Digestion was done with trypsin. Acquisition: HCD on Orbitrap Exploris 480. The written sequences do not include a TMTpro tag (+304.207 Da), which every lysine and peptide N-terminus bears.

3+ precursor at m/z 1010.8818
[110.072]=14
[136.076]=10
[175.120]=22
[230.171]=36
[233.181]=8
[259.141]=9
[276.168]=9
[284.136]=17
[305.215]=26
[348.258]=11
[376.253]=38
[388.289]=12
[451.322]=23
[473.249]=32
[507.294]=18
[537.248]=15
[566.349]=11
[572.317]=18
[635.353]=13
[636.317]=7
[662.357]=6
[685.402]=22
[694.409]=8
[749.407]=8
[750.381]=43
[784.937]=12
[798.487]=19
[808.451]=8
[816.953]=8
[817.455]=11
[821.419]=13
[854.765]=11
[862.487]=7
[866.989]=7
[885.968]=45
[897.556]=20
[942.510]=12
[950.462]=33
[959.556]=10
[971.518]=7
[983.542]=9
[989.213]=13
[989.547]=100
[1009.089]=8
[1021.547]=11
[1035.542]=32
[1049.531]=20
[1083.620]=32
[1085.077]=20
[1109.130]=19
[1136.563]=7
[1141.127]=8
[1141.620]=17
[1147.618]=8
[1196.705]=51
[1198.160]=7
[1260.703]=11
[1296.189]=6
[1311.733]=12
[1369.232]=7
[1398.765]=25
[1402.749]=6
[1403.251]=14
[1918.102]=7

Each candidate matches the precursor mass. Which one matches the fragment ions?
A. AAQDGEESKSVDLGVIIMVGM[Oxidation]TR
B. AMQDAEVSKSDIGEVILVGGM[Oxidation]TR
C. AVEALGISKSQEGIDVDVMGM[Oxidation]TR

Choice B, AMQDAEVSKSDIGEVILVGGM[Oxidation]TR.

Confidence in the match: near certain
Explained peaks: 175.120 = y1; 259.141 = y2-17; 276.168 = y2; 305.215 = cleaved tag; 348.258 = a1; 376.253 = b1; 473.249 = y5-64; 507.294 = b2; 537.248 = y5; 572.317 = y6-64; 635.353 = b3; 636.317 = y6; 685.402 = y7-64; 749.407 = y7; 750.381 = b4; 784.937 = b9^2+; 798.487 = y8-64; 821.419 = b5; 862.487 = y8; 885.968 = b11^2+; 897.556 = y9-64; 942.510 = b12^2+; 950.462 = b6; 989.547 = p-64^3+; 1035.542 = b14^2+; 1049.531 = b7; 1083.620 = y11-64; 1085.077 = b15^2+; 1109.130 = y19-64^2+; 1136.563 = b8; 1141.127 = y19^2+; 1141.620 = b16^2+; 1147.618 = y11; 1196.705 = y12-64; 1198.160 = b17^2+; 1260.703 = y12; 1311.733 = y13-64; 1369.232 = b21-18^2+; 1398.765 = y14-64; 1918.102 = y16-64